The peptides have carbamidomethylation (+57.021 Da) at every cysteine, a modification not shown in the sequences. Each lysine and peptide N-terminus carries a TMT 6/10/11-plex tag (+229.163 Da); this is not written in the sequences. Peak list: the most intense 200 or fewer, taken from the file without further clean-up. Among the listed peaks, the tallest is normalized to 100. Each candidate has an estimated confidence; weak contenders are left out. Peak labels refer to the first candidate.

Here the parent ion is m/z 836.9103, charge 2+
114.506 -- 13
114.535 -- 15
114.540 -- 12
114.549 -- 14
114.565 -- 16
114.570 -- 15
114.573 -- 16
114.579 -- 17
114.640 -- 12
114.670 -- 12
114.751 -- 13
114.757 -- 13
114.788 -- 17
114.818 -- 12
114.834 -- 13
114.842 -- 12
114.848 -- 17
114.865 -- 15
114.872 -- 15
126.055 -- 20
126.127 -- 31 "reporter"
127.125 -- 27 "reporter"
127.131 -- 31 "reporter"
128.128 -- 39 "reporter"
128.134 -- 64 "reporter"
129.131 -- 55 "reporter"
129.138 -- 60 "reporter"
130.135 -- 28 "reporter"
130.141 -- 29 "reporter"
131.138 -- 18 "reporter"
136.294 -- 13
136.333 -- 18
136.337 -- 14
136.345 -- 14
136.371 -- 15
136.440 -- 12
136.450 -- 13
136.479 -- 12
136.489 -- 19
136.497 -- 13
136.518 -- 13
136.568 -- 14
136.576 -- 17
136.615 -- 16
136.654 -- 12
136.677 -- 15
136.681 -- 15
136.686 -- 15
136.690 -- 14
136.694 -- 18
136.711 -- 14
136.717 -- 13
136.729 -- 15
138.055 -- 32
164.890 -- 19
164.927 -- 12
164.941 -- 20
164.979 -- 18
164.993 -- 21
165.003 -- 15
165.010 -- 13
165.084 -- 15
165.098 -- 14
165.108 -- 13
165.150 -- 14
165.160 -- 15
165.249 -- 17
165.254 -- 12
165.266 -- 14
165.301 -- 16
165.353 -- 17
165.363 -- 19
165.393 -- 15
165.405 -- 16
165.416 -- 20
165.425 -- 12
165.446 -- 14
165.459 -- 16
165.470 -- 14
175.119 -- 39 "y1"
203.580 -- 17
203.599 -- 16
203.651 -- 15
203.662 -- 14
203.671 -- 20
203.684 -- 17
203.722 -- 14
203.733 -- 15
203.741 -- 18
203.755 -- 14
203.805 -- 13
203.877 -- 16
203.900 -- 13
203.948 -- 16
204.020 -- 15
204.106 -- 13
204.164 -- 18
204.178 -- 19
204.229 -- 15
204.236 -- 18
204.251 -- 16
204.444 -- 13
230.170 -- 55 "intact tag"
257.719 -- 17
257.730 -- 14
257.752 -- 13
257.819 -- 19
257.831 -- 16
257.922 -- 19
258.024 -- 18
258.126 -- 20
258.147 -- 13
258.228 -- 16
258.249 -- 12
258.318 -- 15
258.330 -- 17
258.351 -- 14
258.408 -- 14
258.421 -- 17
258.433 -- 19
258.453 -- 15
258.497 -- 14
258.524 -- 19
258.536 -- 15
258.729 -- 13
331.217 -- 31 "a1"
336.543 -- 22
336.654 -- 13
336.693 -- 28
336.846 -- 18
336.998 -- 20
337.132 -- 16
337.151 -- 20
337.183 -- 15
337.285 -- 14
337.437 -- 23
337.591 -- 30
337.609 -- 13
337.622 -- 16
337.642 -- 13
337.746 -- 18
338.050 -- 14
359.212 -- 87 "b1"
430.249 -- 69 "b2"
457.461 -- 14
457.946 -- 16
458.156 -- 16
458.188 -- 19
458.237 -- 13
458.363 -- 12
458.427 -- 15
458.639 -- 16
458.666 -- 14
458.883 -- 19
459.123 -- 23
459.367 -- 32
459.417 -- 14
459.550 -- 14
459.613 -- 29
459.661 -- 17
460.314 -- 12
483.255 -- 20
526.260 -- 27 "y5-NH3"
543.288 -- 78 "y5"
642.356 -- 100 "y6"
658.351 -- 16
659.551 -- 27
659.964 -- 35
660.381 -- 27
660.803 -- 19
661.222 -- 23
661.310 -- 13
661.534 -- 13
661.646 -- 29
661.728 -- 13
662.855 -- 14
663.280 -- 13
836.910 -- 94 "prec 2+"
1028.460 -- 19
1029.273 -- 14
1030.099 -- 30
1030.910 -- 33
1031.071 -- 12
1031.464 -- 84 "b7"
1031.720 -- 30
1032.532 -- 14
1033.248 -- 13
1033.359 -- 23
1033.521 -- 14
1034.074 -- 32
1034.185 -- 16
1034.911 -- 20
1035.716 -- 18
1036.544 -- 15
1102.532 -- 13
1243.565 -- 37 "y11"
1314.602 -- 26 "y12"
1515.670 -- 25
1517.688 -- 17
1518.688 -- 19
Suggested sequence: EAPTQCDVPPSSR
Confidence: 90%
Other contenders: none found
Modified residues: only the fixed ones | Formula: C66[13C]4H114N19[15N]O25S | Calculated monoisotopic mass: 1671.8089 Da | Precursor mass error: -1.7 ppm | Matched intensity: 27% | Cleavages seen: 5 of 12 | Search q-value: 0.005 | Protein match: Lysosomal alpha-glucosidase (Gaa, P70699) | Protein's organism: Mus musculus

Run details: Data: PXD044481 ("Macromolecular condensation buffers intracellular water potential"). Organism of origin: Mus musculus. Conditions of this sample: material: primary lung fibroblasts; tmt channels: control, hypoosmotic, hyperosmotic, low temperature, high temperature (duplicates) mixed in one run. The protease used was trypsin. How were the spectra acquired? On Q Exactive, using HCD.